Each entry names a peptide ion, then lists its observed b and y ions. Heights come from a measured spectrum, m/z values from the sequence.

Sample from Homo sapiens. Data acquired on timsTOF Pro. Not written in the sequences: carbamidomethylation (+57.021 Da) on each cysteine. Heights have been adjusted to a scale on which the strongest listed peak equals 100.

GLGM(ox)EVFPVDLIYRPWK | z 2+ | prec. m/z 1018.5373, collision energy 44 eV
430.24[100] = y3
504.21[7] = b5
586.35[74] = y4
603.28[9] = b6
749.41[35] = y5
750.35[17] = b7
946.47[32] = b9
975.58[28] = y7
1061.50[44] = b10
1090.60[7] = y8
1286.73[35] = y10
1606.83[7] = b14
1661.91[22] = y13

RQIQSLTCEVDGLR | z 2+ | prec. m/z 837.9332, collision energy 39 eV
345.22[80] = y3
526.31[28] = b4
559.32[99] = y5
613.34[12] = b5
726.43[41] = b6
1116.55[100] = b9
1149.56[47] = y10
1215.61[33] = b10
1330.64[15] = b11
1387.66[52] = b12

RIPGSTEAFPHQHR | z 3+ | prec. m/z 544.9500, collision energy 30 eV
270.19[41] = b2
289.15[31] = y4++
312.18[19] = y2
337.68[93] = y5++
411.21[5] = y6++
424.27[30] = b4
440.24[16] = y3
480.25[28] = b9++
511.30[11] = b5
577.30[53] = y4
597.31[30] = b11++
612.35[30] = b6
674.35[100] = y5
682.33[16] = y12++
741.39[42] = b7
812.43[59] = b8
821.42[24] = y6
892.45[25] = y7
959.49[16] = b9
1021.50[19] = y8

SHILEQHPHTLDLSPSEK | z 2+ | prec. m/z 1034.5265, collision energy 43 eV
338.18[95] = b3
451.27[34] = b4
460.24[79] = y4
547.27[78] = y5
580.31[13] = b5
660.36[53] = y6
708.37[13] = b6
775.38[61] = y7
845.43[66] = b7
989.51[87] = y9
1079.54[13] = b9
1126.57[100] = y10
1223.63[96] = y11
1408.70[14] = b12
1617.79[16] = y14

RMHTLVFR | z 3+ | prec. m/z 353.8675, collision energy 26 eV
288.15[40] = b2
320.17[34] = b5++
322.19[100] = y2
421.26[34] = y3
443.24[28] = b7++
526.26[33] = b4
534.34[49] = y4
635.39[21] = y5

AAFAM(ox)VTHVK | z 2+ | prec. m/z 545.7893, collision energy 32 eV
246.18[15] = y2
290.15[51] = b3
361.19[20] = b4
383.24[14] = y3
484.29[61] = y4
508.22[41] = b5
583.36[51] = y5
607.29[16] = b6
730.39[100] = y6
801.43[49] = y7
944.47[27] = b9
948.50[38] = y8

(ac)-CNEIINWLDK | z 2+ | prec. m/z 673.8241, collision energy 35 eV
203.05[26] = b1
262.14[26] = y2
317.09[27] = b2
375.22[44] = y3
446.13[60] = b3
559.22[34] = b4
561.30[25] = y4
672.30[11] = b5
675.35[81] = y5
786.35[12] = b6
788.43[100] = y6
901.51[46] = y7
972.42[18] = b7
1030.56[41] = y8
1144.60[8] = y9

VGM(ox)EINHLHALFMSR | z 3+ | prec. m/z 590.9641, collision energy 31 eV
304.13[60] = b3
393.19[37] = y3
431.22[75] = y7++
524.26[34] = b9++
540.26[42] = y4
556.30[41] = y9++
613.32[46] = y10++
616.32[22] = b11++
653.34[55] = y5
660.30[35] = b6
669.86[75] = y11++
724.38[100] = y6
734.38[59] = y12++
755.37[9] = b13++
797.36[39] = b7
807.90[60] = y13++
836.41[43] = y14++
861.44[94] = y7
910.45[36] = b8
974.52[38] = y8
1111.58[10] = y9
1225.63[9] = y10

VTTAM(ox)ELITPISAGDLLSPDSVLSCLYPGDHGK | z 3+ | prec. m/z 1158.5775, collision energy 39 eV
373.21[100] = b4
610.29[64] = y6
649.29[69] = b6
762.37[69] = b7
774.36[16] = y14++
875.45[45] = b8
922.95[78] = y17++
976.50[16] = b9
1144.55[78] = y22++
1300.14[15] = y25++
1356.68[34] = y26++

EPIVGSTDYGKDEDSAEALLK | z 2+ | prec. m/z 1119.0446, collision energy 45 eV
373.28[44] = y3
439.26[76] = b4
444.32[61] = y4
573.36[63] = y5
684.36[51] = b7
731.43[65] = y7
799.38[59] = b8
846.46[15] = y8
962.45[35] = b9
975.50[100] = y9
1019.47[34] = b10
1090.53[14] = y10
1262.59[20] = b12
1275.64[72] = y12